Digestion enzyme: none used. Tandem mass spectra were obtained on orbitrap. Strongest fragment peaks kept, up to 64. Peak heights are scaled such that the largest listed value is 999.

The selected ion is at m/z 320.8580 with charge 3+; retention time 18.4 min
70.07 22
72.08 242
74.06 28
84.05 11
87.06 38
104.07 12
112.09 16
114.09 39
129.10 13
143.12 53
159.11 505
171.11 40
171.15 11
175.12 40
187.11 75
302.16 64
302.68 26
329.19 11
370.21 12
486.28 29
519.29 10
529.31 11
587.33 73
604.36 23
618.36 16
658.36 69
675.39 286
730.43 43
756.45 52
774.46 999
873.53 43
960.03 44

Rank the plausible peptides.
1. SVVATTRAR: 99%

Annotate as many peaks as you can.
175.12 y1, 604.36 y5, 302.68 y5++, 675.39 y6, 774.46 y7, 873.53 y8, 187.11 b2, 486.28 y4-NH3, 587.33 y5-NH3, 658.36 y6-NH3, 329.19 y6-H2O++, 756.45 y7-H2O, 159.11 a2, 143.12 int VA-CO, 171.11 int VA, 72.08 V immonium, 74.06 T immonium, 112.09 R-NH3 immonium

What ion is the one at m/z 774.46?
That's y7 at m/z 774.46, in other words the last 7 residues (VATTRAR), charge 1+.

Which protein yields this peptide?
Zinc finger CCCH-type antiviral protein 1 (ZC3HAV1, Q7Z2W4), residues 63 to 71.